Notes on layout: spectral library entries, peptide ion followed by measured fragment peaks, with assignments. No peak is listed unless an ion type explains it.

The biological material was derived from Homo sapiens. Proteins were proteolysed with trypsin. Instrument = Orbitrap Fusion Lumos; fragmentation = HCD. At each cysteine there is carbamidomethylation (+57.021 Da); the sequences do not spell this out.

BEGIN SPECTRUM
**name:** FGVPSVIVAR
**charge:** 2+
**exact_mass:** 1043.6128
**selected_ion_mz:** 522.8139
120.081, int 110 (immonium F)
175.119, int 43 (y1)
177.102, int 30 (a2)
205.097, int 254 (b2)
254.150, int 24 (int(GVP))
266.150, int 35 (int(VPS-H2O))
284.161, int 47 (int(VPS))
304.166, int 47 (b3)
341.182, int 38 (int(GVPS))
345.225, int 49 (y3)
371.235, int 463 (y7++)
397.245, int 21 (int(PSVI))
449.276, int 151 (y9++)
458.309, int 123 (y4)
557.377, int 126 (y5)
644.409, int 214 (y6)
741.462, int 999 (y7)
897.550, int 41 (y9)
END SPECTRUM
ID confidence: very high